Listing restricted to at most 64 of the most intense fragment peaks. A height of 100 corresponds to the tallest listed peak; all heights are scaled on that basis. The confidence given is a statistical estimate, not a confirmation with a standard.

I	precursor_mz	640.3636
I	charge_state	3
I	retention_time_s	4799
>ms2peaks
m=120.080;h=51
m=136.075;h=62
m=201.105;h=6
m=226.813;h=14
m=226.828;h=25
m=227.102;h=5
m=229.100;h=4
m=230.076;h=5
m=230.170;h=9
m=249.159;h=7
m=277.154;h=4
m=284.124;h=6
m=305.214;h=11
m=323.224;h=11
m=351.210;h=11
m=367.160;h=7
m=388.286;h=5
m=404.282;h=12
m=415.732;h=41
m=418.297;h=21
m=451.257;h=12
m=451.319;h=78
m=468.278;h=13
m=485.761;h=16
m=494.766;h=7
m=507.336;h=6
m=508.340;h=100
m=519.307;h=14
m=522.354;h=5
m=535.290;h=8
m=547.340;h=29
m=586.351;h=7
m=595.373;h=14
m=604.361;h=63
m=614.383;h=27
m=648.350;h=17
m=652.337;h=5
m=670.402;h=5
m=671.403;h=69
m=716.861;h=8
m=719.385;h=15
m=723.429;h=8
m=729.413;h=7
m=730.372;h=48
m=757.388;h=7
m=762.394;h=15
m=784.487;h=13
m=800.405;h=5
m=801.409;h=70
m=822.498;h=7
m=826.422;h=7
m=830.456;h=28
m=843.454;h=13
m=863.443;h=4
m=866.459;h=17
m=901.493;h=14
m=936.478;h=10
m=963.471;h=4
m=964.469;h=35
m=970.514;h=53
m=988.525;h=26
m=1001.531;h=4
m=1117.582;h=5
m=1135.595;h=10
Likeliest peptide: (tmtpro)-LEGPEASFLYGK(tmtpro), secure
Calculated monoisotopic mass: 1918.0697 Da; Precursor mass error: -0.4 ppm; Explained intensity: 53%; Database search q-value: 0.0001
Fragment assignments: 120.080 [F immonium]; 136.075 [Y immonium]; 227.102 [int(PE)]; 249.159 [int(LY-CO)]; 277.154 [int(LY)]; 284.124 [int(EGP)]; 305.214 [cleaved tag]; 418.297 [b1]; 451.319 [y1]; 508.340 [y2]; 547.340 [b2]; 586.351 [b3-H2O]; 604.361 [b3]; 671.403 [y3]; 784.487 [y4]; 830.456 [b5]; 901.493 [b6]; 970.514 [b7-H2O]; 988.525 [b7]; 1117.582 [b8-H2O]; 1135.595 [b8]

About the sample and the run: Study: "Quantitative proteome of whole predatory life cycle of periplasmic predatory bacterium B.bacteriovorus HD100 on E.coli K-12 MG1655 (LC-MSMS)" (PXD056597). The sample analysed here came from Bdellovibrio bacteriovorus HD100. For digestion, trypsin was used. Instrument = Orbitrap Fusion Lumos.